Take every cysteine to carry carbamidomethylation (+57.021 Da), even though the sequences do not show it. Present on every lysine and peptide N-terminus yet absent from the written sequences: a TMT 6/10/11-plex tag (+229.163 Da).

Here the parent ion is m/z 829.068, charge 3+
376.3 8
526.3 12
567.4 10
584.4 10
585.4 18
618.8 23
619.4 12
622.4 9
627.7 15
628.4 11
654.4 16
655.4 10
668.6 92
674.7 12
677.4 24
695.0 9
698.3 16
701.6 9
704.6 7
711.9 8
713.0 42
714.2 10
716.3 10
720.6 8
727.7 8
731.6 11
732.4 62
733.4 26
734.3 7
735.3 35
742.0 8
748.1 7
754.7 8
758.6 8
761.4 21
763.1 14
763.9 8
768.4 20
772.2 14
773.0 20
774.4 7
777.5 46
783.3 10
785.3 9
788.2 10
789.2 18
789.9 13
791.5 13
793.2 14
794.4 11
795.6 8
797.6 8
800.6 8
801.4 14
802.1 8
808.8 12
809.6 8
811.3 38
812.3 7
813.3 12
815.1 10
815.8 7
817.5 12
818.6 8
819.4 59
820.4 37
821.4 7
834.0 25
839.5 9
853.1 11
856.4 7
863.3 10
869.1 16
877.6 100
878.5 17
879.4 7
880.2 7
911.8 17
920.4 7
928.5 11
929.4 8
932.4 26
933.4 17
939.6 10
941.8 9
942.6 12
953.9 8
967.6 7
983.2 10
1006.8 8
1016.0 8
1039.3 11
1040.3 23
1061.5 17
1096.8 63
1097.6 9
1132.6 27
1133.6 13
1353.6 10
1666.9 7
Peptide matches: {"CMTLSGCQSVAEISPDLIQF": "90%"}
Mods: only the fixed ones; Calculated mass: 2484.1902 Da; Intensity explained: 48%; Cleavages seen: 9 of 19; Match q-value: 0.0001; Protein: 2-Hydroxyacid oxidase 2 (Hao2, Q07523); Location: 331-350; Organism: Rattus norvegicus; Residues the ladder does not order: C1-T3, S5-V10, P15-L17, Q19-F20
What each peak is:
877.6 b14(2+)
668.6 b10-18(2+)
1096.8 b18(2+)
732.4 y6
819.4 y7
777.5 b12(2+)
713.0 b11(2+)
820.4 y7 13C
735.3 b4
1132.6 y10
733.4 y6 13C
932.4 y8
834.0 b13(2+)
677.4 b10(2+)
1040.3 b17(2+)
768.4 b12-18(2+)
933.4 y8 13C
1061.5 y9
801.4 y7-18
1133.6 y10 13C
1353.6 b10
622.4 b3
1666.9 b13

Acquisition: Organism(s): Rattus norvegicus. Peptides were generated by digestion with trypsin. Acquisition: CID on Orbitrap Fusion Lumos. MS2 resolution: low (0.5 m/z tolerance).